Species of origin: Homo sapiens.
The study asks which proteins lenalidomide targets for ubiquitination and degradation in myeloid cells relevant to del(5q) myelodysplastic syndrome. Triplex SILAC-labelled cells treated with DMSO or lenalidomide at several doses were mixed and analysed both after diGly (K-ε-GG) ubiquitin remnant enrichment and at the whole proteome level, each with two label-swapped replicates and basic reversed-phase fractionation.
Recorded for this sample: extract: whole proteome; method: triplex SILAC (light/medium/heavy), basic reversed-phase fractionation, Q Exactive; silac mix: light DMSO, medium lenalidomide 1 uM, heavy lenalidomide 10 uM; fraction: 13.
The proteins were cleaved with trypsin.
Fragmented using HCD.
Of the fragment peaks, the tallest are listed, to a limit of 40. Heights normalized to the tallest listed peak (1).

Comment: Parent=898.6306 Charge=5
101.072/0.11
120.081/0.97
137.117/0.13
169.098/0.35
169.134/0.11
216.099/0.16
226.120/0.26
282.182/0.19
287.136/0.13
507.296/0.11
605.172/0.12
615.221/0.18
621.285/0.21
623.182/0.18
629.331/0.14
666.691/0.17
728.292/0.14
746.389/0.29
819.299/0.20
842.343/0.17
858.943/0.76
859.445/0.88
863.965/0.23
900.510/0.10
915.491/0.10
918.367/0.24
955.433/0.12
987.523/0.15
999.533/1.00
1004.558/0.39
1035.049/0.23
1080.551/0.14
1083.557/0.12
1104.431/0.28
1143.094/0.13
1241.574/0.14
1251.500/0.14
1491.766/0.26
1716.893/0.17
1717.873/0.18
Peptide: EMDSC(cam)PVVGEFPC(cam)QNDINLSQAPALPQPEVIQNMTEFKR
Est. probability: 0.90
Could also be: none
Theoretical neutral mass: 4488.0858 Da | Error: +6.9 ppm | Bonds covered: 10 of 38 | From protein: Insulin-degrading enzyme (IDE, P14735) | Location: 962-1000 | Protein's organism: Homo sapiens | Measured neutral mass: 4488.117 Da
Annotation: 999.53 is y17 2+ | 120.08 is imm F | 859.45 is y14 2+ isotope | 858.94 is y14 2+ | 169.10 is internal AP | 746.39 is y12 2+ | 1104.43 is b10 | 226.12 is internal PQ | 1491.77 is y12 | 918.37 is b8 | 1035.05 is y18 2+ | 819.30 is b7 | 282.18 is internal PAL | 615.22 is internal PC(cam)QND | 623.18 is b5 | 666.69 is y17 3+ | 1716.89 is y14 | 216.10 is internal SQ | 1251.50 is b11 | 629.33 is internal PVVGEF | 287.14 is internal SQA | 605.17 is b5-H2O | 101.07 is imm Q | 507.30 is internal PALPQ | 915.49 is y15 2+